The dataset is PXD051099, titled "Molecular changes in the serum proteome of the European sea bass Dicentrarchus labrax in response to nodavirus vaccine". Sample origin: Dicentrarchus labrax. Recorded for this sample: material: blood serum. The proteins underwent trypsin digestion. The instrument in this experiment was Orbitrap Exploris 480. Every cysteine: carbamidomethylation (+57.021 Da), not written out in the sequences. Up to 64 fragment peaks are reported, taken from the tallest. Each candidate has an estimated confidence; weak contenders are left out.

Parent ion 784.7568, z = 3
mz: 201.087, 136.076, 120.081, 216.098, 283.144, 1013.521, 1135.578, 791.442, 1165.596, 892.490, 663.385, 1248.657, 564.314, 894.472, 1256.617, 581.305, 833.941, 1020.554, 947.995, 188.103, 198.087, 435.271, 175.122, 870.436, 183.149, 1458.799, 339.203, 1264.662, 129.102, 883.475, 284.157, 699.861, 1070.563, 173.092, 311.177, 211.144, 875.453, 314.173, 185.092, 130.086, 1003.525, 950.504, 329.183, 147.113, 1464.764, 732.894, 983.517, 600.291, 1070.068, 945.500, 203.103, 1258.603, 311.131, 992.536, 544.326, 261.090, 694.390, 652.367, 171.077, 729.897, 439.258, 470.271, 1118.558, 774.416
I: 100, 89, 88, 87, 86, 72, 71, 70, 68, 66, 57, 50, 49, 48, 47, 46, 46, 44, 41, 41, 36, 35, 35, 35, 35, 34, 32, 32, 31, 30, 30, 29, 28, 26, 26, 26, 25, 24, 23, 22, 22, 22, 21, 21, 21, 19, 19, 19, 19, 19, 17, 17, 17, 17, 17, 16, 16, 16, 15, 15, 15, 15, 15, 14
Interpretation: AELPLQNQPLLDQTQVEFIR
Estimated probability: 99%
Modifications: none; Formula: C105H170N28O33; Theoretical neutral mass: 2351.2485 Da; Cleavages seen: 13 of 19; Protein's organism: Dicentrarchus labrax; Stretches of unproven order: A1-E2, P4-Q6, N7-Q8, P9-L10, F18-I19
Assignments: 120.08 (imm F); 173.09 (a(2)); 175.12 (y(1)); 201.09 (b(2)); 314.17 (b(3)); 339.20 (PLQ internal); 435.27 (y(3)); 439.26 (PLLD internal); 564.31 (y(4)); 581.31 (PLQNQ internal); 652.37 (b(6)); 663.39 (y(5)); 729.90 (y(12)(2+)); 774.42 (y(6)-17); 791.44 (y(6)); 892.49 (y(7)); 894.47 (b(8)); 1003.53 (y(8)-17); 1020.55 (y(8)); 1118.56 (y(9)-17); 1135.58 (y(9)); 1248.66 (y(10)); 1458.80 (y(12))
Likely also present: NTIMEVTTSLVSQYKDQLQR/3 at m/z 785.40, with 216.10 (b(2)); 329.18 (b(3)); 950.50 (y(7)); 1165.60 (y(9)); 1264.66 (y(10))